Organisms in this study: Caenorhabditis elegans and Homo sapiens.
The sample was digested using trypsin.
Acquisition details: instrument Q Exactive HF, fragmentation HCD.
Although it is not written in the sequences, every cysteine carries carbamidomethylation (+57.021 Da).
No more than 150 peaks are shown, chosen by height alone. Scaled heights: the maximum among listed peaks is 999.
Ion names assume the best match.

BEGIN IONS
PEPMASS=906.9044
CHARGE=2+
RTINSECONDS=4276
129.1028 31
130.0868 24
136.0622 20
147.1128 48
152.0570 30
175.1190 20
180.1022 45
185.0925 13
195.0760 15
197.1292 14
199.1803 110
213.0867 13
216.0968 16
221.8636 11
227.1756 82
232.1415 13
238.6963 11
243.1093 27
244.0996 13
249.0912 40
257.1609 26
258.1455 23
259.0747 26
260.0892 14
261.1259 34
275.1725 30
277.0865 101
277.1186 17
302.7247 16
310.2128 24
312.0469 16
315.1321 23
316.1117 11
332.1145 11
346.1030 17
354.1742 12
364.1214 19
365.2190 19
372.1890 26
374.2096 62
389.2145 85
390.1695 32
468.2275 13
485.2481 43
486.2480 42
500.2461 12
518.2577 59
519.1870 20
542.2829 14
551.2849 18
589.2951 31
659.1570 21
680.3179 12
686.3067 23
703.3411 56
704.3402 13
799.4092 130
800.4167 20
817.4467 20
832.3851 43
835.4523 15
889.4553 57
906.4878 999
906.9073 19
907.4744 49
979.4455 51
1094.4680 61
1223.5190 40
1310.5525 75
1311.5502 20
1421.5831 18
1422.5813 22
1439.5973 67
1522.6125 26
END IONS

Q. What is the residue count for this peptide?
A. A total of 15 residues.

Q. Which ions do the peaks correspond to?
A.
129.1028 → y1-H2O
130.0868 → y1-NH3
147.1128 → y1
199.1803 → a2
227.1756 → b2
243.1093 → int NQ
249.0912 → int M[+15.9949]E-CO
257.1609 → y2-H2O
258.1455 → y2-NH3
259.0747 → int M[+15.9949]E-H2O
261.1259 → int LM[+15.9949]
275.1725 → y2
277.0865 → int M[+15.9949]E
277.1186 → int FE
310.2128 → b3-CH4SO
315.1321 → int ENA
372.1890 → y3-NH3
374.2096 → b3
389.2145 → y3
390.1695 → int LM[+15.9949]E
485.2481 → b4-H2O
500.2461 → y4-H2O
518.2577 → y4
589.2951 → y5
686.3067 → y6-NH3
703.3411 → y6
704.3402 → y6 isotope
832.3851 → y7
906.9073 → precursor(2+)
979.4455 → y8
1094.4680 → y9
1223.5190 → y10
1310.5525 → y11
1311.5502 → y11 isotope
1421.5831 → y12-H2O
1422.5813 → y12-NH3
1439.5973 → y12

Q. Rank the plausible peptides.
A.
1) ILM[+15.9949]ESEDFENAENQK (confidence 0.99)

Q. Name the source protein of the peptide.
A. Serpentine Receptor, class R (srr-4, H2KYR4, Caenorhabditis elegans), residues 327 to 341.